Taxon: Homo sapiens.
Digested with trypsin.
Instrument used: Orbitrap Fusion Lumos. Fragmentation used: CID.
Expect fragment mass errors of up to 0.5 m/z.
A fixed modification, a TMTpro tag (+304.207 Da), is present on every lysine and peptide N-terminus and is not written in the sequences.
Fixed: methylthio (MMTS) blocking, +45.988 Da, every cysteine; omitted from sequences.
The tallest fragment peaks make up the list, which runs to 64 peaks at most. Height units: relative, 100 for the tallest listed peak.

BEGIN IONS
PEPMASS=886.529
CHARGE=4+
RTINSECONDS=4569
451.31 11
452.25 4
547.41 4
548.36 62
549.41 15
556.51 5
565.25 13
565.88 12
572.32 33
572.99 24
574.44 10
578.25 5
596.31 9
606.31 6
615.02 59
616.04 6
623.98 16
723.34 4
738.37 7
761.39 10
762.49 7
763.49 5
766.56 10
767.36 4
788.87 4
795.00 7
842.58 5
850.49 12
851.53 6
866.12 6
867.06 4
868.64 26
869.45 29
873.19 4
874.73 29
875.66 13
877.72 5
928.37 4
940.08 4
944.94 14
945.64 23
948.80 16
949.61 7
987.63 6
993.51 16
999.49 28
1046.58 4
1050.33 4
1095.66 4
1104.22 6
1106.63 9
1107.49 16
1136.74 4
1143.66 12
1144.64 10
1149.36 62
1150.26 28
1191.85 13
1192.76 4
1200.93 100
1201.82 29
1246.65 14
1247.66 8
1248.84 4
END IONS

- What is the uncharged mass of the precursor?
  That works out to 3542.087 Da: (m/z − 1.00728) × 4.

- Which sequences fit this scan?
  ISTPQTNTVPIKPLISTPPVSSQPK
Certainty: 99%

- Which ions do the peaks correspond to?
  {"b17++": 1200.93, "y2": 548.36, "y16++": 1149.36, "y8++": 572.32, "b9++": 623.98, "b13++": 993.51, "y2 M+1": 549.41, "b12++": 944.94, "b9": 1246.65, "b17-H2O++": 1191.85, "y8": 1143.66, "y5": 850.49, "y1": 451.31, "y16+++": 766.56, "y8 M+1": 1144.64, "b8++": 574.44, "b15++": 1106.63, "b9 M+1": 1247.66, "b3": 606.31, "y5 M+1": 851.53, "y1 M+1": 452.25, "b14++": 1050.33}

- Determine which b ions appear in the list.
  b3, b8, b9, b12, b13, b14, b15 and b17.

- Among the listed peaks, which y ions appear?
  y1, y2, y5, y8 and y16.

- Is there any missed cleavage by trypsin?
  Missed cleavages: none.